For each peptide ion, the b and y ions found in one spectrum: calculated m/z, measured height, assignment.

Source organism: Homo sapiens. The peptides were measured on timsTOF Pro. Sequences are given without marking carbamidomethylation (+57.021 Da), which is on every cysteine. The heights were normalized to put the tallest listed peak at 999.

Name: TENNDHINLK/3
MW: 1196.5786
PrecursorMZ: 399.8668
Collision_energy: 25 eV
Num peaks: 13
231.098 333 b2
260.197 262 y2
312.695 383 y5^2+
345.140 737 b3
374.240 999 y3
427.230 636 y7^2+
484.251 807 y8^2+
487.324 454 y4
548.773 717 y9^2+
574.210 252 b5
624.383 434 y5
739.410 696 y6
853.453 484 y7

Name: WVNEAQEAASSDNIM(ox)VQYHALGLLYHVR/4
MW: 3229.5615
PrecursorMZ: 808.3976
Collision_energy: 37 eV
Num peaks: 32
274.187 204 y2
286.155 326 b2
287.658 306 y4^2+
400.198 326 b3
411.246 616 y3
529.241 240 b4
574.310 204 y4
589.843 367 y10^2+
600.278 275 b5
671.375 999 y11^2+
687.394 382 y5
728.336 387 b6
735.404 423 y12^2+
784.938 321 y13^2+
800.478 214 y6
857.379 143 b7
857.499 153 y7
858.456 464 y14^2+
914.998 285 y15^2+
928.416 173 b8
970.583 275 y8
972.020 596 y16^2+
999.453 311 b9
1029.533 295 y17^2+
1041.620 51 y9
1073.049 260 y18^2+
1086.485 311 b10
1116.565 377 y19^2+
1152.084 204 y20^2+
1187.602 184 y21^2+
1252.124 285 y22^2+
1469.801 122 y12

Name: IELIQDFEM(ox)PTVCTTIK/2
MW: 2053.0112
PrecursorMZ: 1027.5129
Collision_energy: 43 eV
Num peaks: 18
243.134 999 b2
260.197 321 y2
356.218 433 b3
462.292 433 y4
469.302 461 b4
597.361 454 b5
622.323 280 y5
721.391 552 y6
822.439 238 y7
859.456 196 b7
919.492 496 y8
988.499 77 b8
1066.527 140 y9
1135.534 210 b9
1195.570 238 y10
1342.638 629 y11
1432.703 140 b12
1457.665 140 y12

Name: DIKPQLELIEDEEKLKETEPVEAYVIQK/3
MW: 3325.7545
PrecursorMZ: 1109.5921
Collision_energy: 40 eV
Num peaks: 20
275.171 598 y2
388.255 134 y3
650.387 711 y5
695.409 649 b6
721.424 422 y6
824.451 494 b7
850.467 999 y7
888.001 412 y15^2+
897.480 690 b15^2+
937.535 278 b8
949.535 546 y8
1046.588 412 y9
1076.573 402 b18^2+
1141.094 639 b19^2+
1179.662 134 b10
1239.155 433 b21^2+
1316.684 628 y22^2+
1373.226 484 y23^2+
1405.721 556 y12
1485.781 484 y25^2+

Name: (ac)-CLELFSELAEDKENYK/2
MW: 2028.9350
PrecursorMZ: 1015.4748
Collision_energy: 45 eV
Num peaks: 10
310.176 712 y2
424.219 702 y3
553.262 524 y4
681.357 554 y5
792.360 999 b6
921.402 534 b7
925.426 326 y7
996.463 633 y8
1034.486 346 b8
1109.547 148 y9

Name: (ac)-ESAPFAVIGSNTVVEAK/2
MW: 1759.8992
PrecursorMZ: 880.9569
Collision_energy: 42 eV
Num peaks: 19
218.150 568 y2
259.092 92 b2
347.193 412 y3
427.182 495 b4
446.261 431 y4
574.251 788 b5
645.288 999 b6
646.377 220 y6
744.356 641 b7
760.420 220 y7
847.452 101 y8
857.440 742 b8
904.473 578 y9
1017.557 596 y10
1116.626 715 y11
1187.663 92 y12
1315.653 92 b13
1334.731 247 y13
1431.784 257 y14

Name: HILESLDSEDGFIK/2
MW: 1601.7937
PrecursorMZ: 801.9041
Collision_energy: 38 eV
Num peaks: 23
251.150 999 b2
364.234 271 b3
407.265 684 y3
464.287 977 y4
493.277 630 b4
579.314 815 y5
580.309 640 b5
693.393 739 b6
708.356 261 y6
795.388 782 y7
808.420 543 b7
895.452 358 b8
910.415 500 y8
1023.499 543 y9
1024.495 271 b9
1110.531 597 y10
1139.521 304 b10
1196.543 652 b11
1239.574 109 y11
1343.611 109 b12
1352.658 413 y12
1456.695 576 b13
1465.742 348 y13

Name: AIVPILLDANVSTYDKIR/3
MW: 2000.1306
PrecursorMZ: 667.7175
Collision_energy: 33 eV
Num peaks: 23
284.197 280 b3
288.203 275 y2
347.698 304 y5^2+
416.298 210 y3
441.738 362 y7^2+
491.272 450 y8^2+
531.325 315 y4
583.812 146 y10^2+
641.325 380 y11^2+
694.388 269 y5
697.867 999 y12^2+
720.502 479 b7
754.409 514 y13^2+
795.436 275 y6
810.951 310 y14^2+
859.478 894 y15^2+
882.468 800 y7
909.012 117 y16^2+
981.536 169 y8
1095.579 508 y9
1166.616 257 y10
1281.643 205 y11
1507.812 58 y13

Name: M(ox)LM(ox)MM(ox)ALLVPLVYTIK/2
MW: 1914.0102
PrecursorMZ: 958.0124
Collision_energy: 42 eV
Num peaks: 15
261.127 766 b2
361.245 452 y3
408.162 712 b3
524.308 753 y4
623.376 137 y5
757.275 301 b6
833.513 424 y7
870.359 725 b7
932.582 370 y8
983.443 287 b8
1045.666 739 y9
1082.512 602 b9
1158.750 575 y10
1229.787 999 y11
1391.717 862 b12

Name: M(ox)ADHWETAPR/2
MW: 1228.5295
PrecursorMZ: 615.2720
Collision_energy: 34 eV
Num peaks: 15
219.080 132 b2
272.172 308 y2
334.107 71 b3
343.209 206 y3
444.257 453 y4
471.166 264 b4
573.299 994 y5
657.245 105 b5
759.378 999 y6
786.288 97 b6
887.335 121 b7
896.437 150 y7
958.372 134 b8
1011.464 113 y8
1082.501 116 y9

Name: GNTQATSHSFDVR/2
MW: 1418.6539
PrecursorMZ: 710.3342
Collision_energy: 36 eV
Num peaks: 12
274.187 960 y2
472.215 577 b5
536.283 410 y4
573.263 858 b6
623.315 999 y5
660.295 551 b7
760.374 320 y6
797.354 307 b8
847.406 577 y7
948.453 448 y8
1019.490 154 y9
1147.549 282 y10

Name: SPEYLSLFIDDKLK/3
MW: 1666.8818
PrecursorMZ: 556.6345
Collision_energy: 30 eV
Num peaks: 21
260.197 300 y2
314.135 488 b3
388.292 588 y3
439.753 194 y7^2+
477.198 417 b4
503.319 82 y4
539.811 229 y9^2+
590.282 370 b5
596.353 241 y10^2+
618.346 729 y5
677.314 488 b6
677.884 546 y11^2+
731.430 999 y6
742.406 388 y12^2+
790.398 306 b7
878.498 429 y7
937.467 259 b8
991.582 59 y8
1050.551 65 b9
1078.614 118 y9
1165.578 264 b10

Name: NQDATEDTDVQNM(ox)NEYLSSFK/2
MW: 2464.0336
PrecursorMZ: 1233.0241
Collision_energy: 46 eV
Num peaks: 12
381.213 999 y3
429.173 876 b4
468.245 648 y4
530.221 841 b5
581.329 841 y5
659.263 911 b6
744.393 579 y6
774.290 175 b7
875.338 754 b8
1217.492 175 b11
1248.557 683 y10
1376.615 508 y11